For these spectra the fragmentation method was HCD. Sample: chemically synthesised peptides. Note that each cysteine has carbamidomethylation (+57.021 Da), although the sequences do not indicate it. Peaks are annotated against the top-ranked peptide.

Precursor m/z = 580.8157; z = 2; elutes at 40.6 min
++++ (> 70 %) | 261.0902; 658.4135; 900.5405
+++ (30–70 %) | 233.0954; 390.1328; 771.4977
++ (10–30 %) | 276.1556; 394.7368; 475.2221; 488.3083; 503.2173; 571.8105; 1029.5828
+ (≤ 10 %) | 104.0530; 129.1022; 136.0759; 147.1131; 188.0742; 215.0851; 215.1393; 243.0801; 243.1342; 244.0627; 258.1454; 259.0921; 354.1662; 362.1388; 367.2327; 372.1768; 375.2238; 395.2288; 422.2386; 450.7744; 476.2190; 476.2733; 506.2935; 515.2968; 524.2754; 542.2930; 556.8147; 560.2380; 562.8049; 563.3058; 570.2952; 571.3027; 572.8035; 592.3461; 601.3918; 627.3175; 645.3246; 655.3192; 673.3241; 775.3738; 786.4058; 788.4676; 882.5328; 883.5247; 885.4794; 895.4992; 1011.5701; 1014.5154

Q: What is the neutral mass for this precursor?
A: 1159.617 Da, which is the difference m/z − 1.00728 multiplied by 2.

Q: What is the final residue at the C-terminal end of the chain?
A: The residue is lysine (K).

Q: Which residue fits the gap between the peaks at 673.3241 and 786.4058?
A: The residue matching the gap of 113.0817 is leucine or isoleucine (L/I), residue mass 113.0841.

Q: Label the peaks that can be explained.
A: {"104.0530": "immonium M", "129.1022": "y1-H2O", "147.1131": "y1", "215.1393": "int EI-CO", "233.0954": "a2", "243.0801": "b2-H2O", "243.1342": "int EI", "258.1454": "y2-H2O", "259.0921": "int EE", "261.0902": "b2", "276.1556": "y2", "354.1662": "int EEI-H2O", "362.1388": "a3", "372.1768": "int EEI", "375.2238": "y3", "390.1328": "b3", "450.7744": "y8^2+", "475.2221": "a4", "488.3083": "y4", "503.2173": "b4", "506.2935": "y9-H2O^2+", "515.2968": "y9^2+", "560.2380": "b5", "571.8105": "p-H2O^2+", "601.3918": "y5", "645.3246": "a6", "658.4135": "y6", "673.3241": "b6", "771.4977": "y7", "786.4058": "b7", "882.5328": "y8-H2O", "885.4794": "b8", "900.5405": "y8", "1011.5701": "y9-H2O", "1014.5154": "b9", "1029.5828": "y9"}

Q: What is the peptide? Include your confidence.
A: MEEIGILVEK
P(correct): 0.99